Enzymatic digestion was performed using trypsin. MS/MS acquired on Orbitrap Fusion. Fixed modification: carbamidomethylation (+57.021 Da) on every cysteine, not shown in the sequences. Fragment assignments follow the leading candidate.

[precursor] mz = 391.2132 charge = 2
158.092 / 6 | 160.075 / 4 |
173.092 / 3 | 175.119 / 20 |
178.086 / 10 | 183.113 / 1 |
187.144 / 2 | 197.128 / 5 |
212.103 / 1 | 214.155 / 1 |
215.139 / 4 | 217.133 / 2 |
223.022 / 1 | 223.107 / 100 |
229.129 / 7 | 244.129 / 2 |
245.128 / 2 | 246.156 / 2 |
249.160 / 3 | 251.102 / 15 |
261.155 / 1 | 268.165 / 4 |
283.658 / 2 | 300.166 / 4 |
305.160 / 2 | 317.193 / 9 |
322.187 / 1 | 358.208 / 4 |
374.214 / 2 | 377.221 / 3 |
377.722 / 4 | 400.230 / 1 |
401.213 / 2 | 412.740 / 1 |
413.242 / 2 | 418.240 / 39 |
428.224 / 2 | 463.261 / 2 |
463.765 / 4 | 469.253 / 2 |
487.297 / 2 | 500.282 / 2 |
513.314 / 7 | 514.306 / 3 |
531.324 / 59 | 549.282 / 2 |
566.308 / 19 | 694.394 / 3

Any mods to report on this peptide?
No modification to report.

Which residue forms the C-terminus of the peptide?
R, that is, arginine.

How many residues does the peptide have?
Peptide length = 7 residues.

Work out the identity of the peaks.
{"y1": 175.119, "y2": 246.156, "y3": 317.193, "y4": 418.240, "y5": 531.324, "y6": 694.394, "b2": 251.102, "y1-NH3": 158.092, "y2-NH3": 229.129, "y3-NH3": 300.166, "y4-H2O": 400.230, "y4-NH3": 401.213, "y5-H2O": 513.314, "a2": 223.107, "internal TA": 173.092, "internal LT-CO": 187.144, "internal LT-H2O": 197.128, "internal LT": 215.139, "internal TAA": 244.129}

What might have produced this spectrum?
SYLTAAR 99%

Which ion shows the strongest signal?
That peak, m/z 223.107, is a2: the first 2 residues (SY), charge 1+, minus CO.

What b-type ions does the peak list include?
b2.

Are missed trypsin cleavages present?
None.

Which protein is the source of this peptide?
Indole-3-glycerol phosphate synthase (trpC, Q5LRH7, Ruegeria pomeroyi), residues 105 to 111.